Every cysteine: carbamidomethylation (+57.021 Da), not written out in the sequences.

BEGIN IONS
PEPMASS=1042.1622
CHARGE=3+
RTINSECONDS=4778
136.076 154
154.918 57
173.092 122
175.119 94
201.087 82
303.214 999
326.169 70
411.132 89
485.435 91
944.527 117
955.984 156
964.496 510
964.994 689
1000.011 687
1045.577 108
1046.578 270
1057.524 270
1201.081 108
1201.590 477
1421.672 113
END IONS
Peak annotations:
mz,ion
175.119,y1
303.214,y2
944.527,y7
1045.577,y8
964.496,y17(2+)
1000.011,y18(2+)
1057.524,y19(2+)
1201.081,y21(2+)
201.087,b2
955.984,y17-17(2+)
173.092,a2
326.169,internal PLD
411.132,internal SCY
136.076,imm Y
964.994,y17(2+)+i
ID: AESCYLTWDAPLDNGGSEITHYIIDKR
Posterior probability: 0.90
Elemental formula: C137H206N36O46S
Theoretical neutral mass: 3123.4608 Da
Share of listed intensity explained: 81%
Species: Mus musculus
Precursor neutral mass: 3123.465 Da
Residues whose order the peaks leave open: A1-E2, S3-L6, T7-W8, P11-I19, H21-D25

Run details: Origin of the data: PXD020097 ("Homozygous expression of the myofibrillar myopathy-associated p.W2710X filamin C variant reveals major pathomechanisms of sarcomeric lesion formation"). The sample material stems from Mus musculus. Cleaved with trypsin. What were the spectra measured on? Q Exactive.